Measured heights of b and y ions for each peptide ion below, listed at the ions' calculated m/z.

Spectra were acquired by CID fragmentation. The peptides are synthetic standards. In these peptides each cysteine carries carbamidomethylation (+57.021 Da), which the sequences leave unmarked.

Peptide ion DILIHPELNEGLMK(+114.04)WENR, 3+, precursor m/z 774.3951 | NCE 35
229.118	4	b2
289.162	11	y2
342.202	16	b3
418.204	14	y3
423.714	11	y5 2+
455.286	6	b4
489.235	20	y6 2+
523.287	1	b9 2+
545.777	4	y7 2+
574.287	9	y8 2+
587.809	4	b10 2+
592.345	19	b5
604.284	58	y4
616.320	10	b11 2+
638.809	3	y9 2+
672.862	6	b12 2+
689.398	4	b6
695.830	3	y10 2+
738.382	5	b13 2+
752.372	3	y11 2+
816.894	3	y12 2+
818.441	4	b7
846.422	36	y5
859.451	12	b14 2+
865.420	43	y13 2+
931.525	8	b8
933.949	100	y14 2+
952.490	4	b15 2+
977.462	29	y6
990.491	10	y15 2+
1017.012	8	b16 2+
1045.568	8	b9
1047.033	9	y16 2+
1074.033	4	b17 2+
1090.546	4	y7
1147.568	6	y8
1174.610	9	b10
1231.632	17	b11
1276.610	1	y9
1344.716	18	b12
1475.756	10	b13
1632.780	1	y12

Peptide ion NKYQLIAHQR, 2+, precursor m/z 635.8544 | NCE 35
243.145	28	b2
303.178	19	y2
380.721	3	b6 2+
406.208	33	b3
416.240	3	b7 2+
433.254	6	y7 2+
440.236	36	y3
484.769	8	b8 2+
511.274	81	y4
514.785	22	y8 2+
534.267	8	b4
548.799	11	b9 2+
578.833	44	y9 2+
624.358	61	y5
647.351	8	b5
737.442	47	y6
760.435	25	b6
831.472	22	b7
865.500	97	y7
968.531	22	b8
1028.564	100	y8
1096.590	14	b9

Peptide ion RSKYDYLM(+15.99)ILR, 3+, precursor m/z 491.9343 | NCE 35
175.119	13	y1
244.140	4	b2
268.153	4	b4 2+
288.203	17	y2
325.666	70	b5 2+
331.207	13	y5 2+
372.235	17	b3
401.287	52	y3
407.198	39	b6 2+
412.739	13	y6 2+
463.740	26	b7 2+
535.299	13	b4
537.258	13	b8 2+
548.323	100	y4
593.800	13	b9 2+
650.326	43	b5
659.347	4	y10 2+
661.407	43	y5
813.389	9	b6
824.470	26	y6

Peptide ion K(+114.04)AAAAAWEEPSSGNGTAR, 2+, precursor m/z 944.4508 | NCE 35
314.182	4	b2
385.219	11	b3
404.225	3	y4
456.257	12	b4
518.268	2	y5
527.294	16	b5
570.278	2	b10 2+
575.290	6	y6
598.331	25	b6
662.322	6	y7
749.354	4	y8
784.410	23	b7
846.406	100	y9
913.453	29	b8
975.449	39	y10
1042.495	56	b9
1104.492	39	y11
1139.548	1	b10
1226.580	3	b11
1290.571	48	y12
1313.612	3	b12
1361.608	31	y13
1370.634	1	b13
1432.645	24	y14
1484.676	2	b14
1503.682	14	y15
1541.698	1	b15
1574.719	13	y16
1713.783	3	b17

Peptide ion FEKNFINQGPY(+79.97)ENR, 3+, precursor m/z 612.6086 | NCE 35
277.118	10	b2
289.162	8	y2
379.647	87	y5 2+
390.208	5	b6 2+
405.213	3	b3
408.158	100	y6 2+
418.204	4	y3
447.229	4	b7 2+
472.187	26	y7 2+
511.259	35	b8 2+
519.256	5	b4
529.209	50	y8 2+
539.769	25	b9 2+
585.751	16	y9 2+
588.296	1	b10 2+
659.285	5	y10 2+
661.234	4	y4
666.325	11	b5
716.306	9	y11 2+
758.287	59	y5
774.332	3	b12 2+
779.409	40	b6
780.354	75	y12 2+
815.308	56	y6
831.353	2	b13 2+
844.875	7	y13 2+
893.452	14	b7
1021.510	23	b8
1057.410	5	y8
1078.532	13	b9

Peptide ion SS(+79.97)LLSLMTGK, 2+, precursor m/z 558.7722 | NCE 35
204.134	6	y2
255.038	6	b2
305.182	24	y3
368.122	12	b3
431.757	3	y8 2+
436.222	41	y4
481.206	29	b4
515.256	4	y9 2+
549.307	61	y5
568.238	1	b5
636.339	100	y6
681.322	2	b6
749.423	40	y7
812.362	3	b7
862.507	15	y8
913.410	4	b8
970.432	2	b9